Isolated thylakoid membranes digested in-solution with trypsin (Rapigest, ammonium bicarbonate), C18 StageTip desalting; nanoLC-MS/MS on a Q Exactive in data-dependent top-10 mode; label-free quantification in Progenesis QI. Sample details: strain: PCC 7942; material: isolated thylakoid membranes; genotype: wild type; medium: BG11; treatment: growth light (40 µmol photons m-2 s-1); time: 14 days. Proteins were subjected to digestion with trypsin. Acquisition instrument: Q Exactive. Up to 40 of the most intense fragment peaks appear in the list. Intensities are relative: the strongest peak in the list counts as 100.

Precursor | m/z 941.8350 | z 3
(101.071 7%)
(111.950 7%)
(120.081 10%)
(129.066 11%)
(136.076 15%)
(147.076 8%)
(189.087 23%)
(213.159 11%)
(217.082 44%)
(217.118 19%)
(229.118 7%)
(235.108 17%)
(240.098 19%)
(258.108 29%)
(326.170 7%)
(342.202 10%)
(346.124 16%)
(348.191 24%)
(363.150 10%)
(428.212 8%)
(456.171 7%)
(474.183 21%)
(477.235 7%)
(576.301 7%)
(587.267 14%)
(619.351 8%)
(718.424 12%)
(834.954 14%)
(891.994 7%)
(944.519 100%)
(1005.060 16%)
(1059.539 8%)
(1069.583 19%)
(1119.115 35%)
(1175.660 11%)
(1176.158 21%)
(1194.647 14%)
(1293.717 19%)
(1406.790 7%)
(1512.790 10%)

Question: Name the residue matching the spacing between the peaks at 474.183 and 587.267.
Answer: The gap amounts to 113.084; the matching residue is leucine or isoleucine (L/I) at residue mass 113.084.

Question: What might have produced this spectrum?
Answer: SEEQIVEQVIRPTGVVDPEVFVRPT
Probability: 99%
Alternative assignments: none close

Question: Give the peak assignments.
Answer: imm Q 101.07, imm F 120.08, a2 189.09, internal IV 213.16, b2 217.08, y2 217.12, internal VE 229.12, internal EQ-18 240.10, internal EQ 258.11, internal PEV 326.17, internal IVE 342.20, b3 346.12, b4-18 456.17, b4 474.18, b5 587.27, y5 619.35, y6 718.42, y15(2+) 834.95, y8 944.52, y18(2+) 1005.06, y9 1059.54, y19(2+) 1069.58, y20(2+) 1119.12, y21(2+) 1175.66, y21(2+) isotope 1176.16, y14 1512.79

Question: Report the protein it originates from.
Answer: UvrABC system protein B (uvrB, Q31QS4), residues 402 to 426.

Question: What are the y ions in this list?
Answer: y2, y5, y6, y8, y9, y14, y15, y18, y19, y20 and y21.

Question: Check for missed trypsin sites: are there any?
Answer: No, none.